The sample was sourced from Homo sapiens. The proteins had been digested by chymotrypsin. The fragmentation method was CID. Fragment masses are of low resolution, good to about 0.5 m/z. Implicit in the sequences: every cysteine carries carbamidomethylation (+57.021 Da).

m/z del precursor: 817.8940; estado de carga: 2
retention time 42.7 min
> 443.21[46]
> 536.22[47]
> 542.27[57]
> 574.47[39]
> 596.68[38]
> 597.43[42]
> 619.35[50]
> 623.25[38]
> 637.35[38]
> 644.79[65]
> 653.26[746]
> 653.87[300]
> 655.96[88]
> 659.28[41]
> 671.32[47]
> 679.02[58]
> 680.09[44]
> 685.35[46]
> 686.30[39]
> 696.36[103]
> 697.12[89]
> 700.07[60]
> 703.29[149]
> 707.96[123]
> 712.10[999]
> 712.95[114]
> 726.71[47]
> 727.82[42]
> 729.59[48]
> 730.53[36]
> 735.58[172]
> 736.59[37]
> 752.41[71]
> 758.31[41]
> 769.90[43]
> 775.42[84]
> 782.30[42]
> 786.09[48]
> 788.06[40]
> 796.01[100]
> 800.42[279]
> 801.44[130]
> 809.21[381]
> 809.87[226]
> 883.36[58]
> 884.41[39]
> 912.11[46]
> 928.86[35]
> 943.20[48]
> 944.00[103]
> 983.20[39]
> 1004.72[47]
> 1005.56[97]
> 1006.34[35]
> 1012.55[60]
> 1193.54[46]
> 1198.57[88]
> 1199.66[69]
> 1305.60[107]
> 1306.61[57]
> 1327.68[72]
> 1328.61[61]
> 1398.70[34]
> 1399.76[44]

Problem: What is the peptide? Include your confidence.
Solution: VLPKEGQMESVEAAM[Oxidation]
ID confidence: 99%

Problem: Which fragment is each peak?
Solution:
536.22 → y5
623.25 → y6
712.10 → y13++
735.58 → b14++ or b7-NH3
809.21 → p-H2O++
809.87 → p-NH3++
1012.55 → b9
1198.57 → b11
1199.66 → b11 M+1
1327.68 → b12
1328.61 → b12 M+1
1398.70 → b13

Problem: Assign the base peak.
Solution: That's y13++ at m/z 712.10, in other words the last 13 residues (PKEGQMESVEAAM), charge 2+.

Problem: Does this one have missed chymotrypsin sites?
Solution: Zero.

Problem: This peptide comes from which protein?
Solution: Thyroxine-binding globulin (SERPINA7, P05543), residues 270 to 284.